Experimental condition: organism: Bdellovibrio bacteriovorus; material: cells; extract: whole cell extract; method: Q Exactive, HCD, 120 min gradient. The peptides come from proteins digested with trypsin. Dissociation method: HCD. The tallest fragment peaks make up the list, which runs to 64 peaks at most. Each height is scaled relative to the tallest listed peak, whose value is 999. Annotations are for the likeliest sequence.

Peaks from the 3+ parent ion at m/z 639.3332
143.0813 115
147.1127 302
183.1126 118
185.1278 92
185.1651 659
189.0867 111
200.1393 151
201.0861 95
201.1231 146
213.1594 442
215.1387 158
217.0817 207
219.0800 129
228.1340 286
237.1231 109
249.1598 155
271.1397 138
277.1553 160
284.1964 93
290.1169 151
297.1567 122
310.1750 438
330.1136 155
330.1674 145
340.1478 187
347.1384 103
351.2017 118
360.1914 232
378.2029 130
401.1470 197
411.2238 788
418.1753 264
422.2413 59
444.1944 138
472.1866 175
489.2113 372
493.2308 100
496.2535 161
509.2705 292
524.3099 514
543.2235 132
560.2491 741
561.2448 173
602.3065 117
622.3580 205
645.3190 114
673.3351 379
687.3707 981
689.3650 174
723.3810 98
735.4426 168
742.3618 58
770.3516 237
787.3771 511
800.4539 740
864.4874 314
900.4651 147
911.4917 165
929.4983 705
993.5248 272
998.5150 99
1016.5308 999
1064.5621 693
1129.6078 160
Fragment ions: y1 (147.1127), y2 (310.1750), y3 (411.2238), y4 (524.3099), y5 (687.3707), y6 (800.4539), y7 (929.4983), y8 (1016.5308), y9 (1129.6078), b2 (143.0813), b3 (271.1397), b4 (418.1753), b5 (489.2113), b6 (560.2491), b7 (673.3351), b8 (787.3771), b9 (900.4651), y7-H2O (911.4917), y8-H2O (998.5150), b4-NH3 (401.1470), b5-NH3 (472.1866), b6-CH4SO (496.2535), b6-NH3 (543.2235), b8-CH4SO (723.3810), b8-NH3 (770.3516), LS-H2O internal (183.1126), AL internal (185.1278), SE-CO internal (189.0867), LN-CO internal (200.1393), LS internal (201.1231), LT internal (215.1387), SE internal (217.0817), M[Oxidation]A internal (219.0800), LN internal (228.1340), IY-CO internal (249.1598), IY internal (277.1553), M[Oxidation]AA internal (290.1169), LSE internal (330.1674), AQM[Oxidation] internal (347.1384), YLT-H2O internal (360.1914), YLT internal (378.2029), SEIY internal (493.2308)
Proposed sequence: AAQM[Oxidation]AALNLSEIYLTYK (confidence 0.99)
Modifications: oxidation on M4 | Formula: C86H138N20O27S | Calculated monoisotopic mass: 1914.9761 Da | Precursor mass error: +0.9 ppm | Intensity explained: 72% | Bond coverage: 15 of 16 | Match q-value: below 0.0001 | Species: Bdellovibrio bacteriovorus | Neutral mass: 1914.978 Da | Order not shown by the fragments: none
Probable second peptide in the scan: VLAEELLSAGFK (2+, m/z 638.86): b2 (213.1594), b3 (284.1964), y3 (351.2017), y4 (422.2413), y5 (509.2705), y6 (622.3580), y7 (735.4426), y8 (864.4874), y9 (993.5248), y10 (1064.5621)